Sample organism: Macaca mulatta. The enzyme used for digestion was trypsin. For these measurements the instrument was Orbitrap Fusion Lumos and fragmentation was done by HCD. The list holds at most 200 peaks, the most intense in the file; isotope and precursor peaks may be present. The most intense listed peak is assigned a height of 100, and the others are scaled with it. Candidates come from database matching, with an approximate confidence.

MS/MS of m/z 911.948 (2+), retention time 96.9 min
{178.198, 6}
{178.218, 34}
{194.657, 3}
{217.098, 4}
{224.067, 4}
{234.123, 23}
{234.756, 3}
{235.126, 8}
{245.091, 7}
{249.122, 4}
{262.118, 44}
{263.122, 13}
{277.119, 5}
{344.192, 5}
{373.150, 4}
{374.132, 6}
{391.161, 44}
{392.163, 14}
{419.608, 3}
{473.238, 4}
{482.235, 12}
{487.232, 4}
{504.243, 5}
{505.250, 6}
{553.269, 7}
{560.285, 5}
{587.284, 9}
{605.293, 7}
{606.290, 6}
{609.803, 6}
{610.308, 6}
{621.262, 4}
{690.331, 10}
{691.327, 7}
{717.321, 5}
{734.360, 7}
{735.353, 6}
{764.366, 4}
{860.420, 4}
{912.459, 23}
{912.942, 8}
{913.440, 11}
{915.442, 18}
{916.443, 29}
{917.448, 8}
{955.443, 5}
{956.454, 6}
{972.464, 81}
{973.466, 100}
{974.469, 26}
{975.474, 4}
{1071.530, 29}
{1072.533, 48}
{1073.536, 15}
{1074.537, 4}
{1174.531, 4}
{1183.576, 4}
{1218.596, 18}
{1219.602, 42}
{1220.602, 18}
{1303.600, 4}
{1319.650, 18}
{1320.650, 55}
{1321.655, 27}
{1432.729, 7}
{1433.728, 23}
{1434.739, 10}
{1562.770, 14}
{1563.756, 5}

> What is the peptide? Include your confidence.
NFELTFVGPQHAGSYR 99%

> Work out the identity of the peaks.
a2: 234.123
a2+i: 235.126
b2-NH3: 245.091
internal-TF: 249.122
b2: 262.118
b2+i: 263.122
internal-FE: 277.119
b3-H2O: 373.150
b3-NH3: 374.132
b3: 391.161
b3+i: 392.163
y4: 482.235
b4: 504.243
y5: 553.269
b5-H2O: 587.284
b5: 605.293
y11^2: 609.803
y11^2+i: 610.308
y6: 690.331
y8: 915.442
y9-NH3: 955.443
y9: 972.464
y9+i: 973.466
y9+2i: 974.469
y9+3i: 975.474
y10: 1071.530
y11: 1218.596
y12: 1319.650
y13: 1432.729

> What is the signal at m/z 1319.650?
The signal at m/z 1319.650 corresponds to y12, namely the last 12 residues (TFVGPQHAGSYR), charge 1+.